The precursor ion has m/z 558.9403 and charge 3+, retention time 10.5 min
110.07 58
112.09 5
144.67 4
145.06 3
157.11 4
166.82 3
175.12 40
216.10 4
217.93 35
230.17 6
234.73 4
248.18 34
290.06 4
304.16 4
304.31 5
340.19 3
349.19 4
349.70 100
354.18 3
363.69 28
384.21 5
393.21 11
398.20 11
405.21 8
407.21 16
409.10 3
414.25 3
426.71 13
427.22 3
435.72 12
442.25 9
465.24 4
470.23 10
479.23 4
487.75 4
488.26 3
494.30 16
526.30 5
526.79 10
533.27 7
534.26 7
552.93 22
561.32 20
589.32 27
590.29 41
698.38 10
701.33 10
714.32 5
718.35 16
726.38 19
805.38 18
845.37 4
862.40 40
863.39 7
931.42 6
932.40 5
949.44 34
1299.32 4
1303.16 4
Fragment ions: 110.07 imm(H), 112.09 imm(R-NH3), 145.06 int. SG, 157.11 y1-H2O, 175.12 y1, 216.10 int. SQ, 230.17 whole tag, 304.16 y2, 363.69 b4++, 398.20 b5-H2O++, 405.21 y3, 407.21 b5++, 414.25 a2, 426.71 b6-H2O++, 435.72 b6++, 442.25 b2, 470.23 b7-H2O++, 479.23 b7++, 533.27 y4, 534.26 b8-H2O++, 552.93 prec-H2O+++, 561.32 a3, 589.32 b3, 590.29 y5, 698.38 a4, 701.33 y6-NH3, 718.35 y6, 726.38 b4, 805.38 y7, 845.37 y8-NH3, 862.40 y8, 931.42 y9-H2O, 932.40 y9-NH3, 949.44 y9
Likeliest peptide: (tmt)-Q(-nh3)TFHSGSQGQTER
Confidence: 75%
Also possible: anything else, probability 25%
Precursor neutral mass: 1673.799 Da

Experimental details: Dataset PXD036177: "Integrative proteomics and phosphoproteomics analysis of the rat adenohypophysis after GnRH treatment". The sample was prepared from Rattus norvegicus. Recorded for this sample: material: adenohypophysis; multiplexed conditions: negative control and GnRH (gonadorelin) treated. Peptides were produced with trypsin as the protease. Measured on Q Exactive HF (HCD).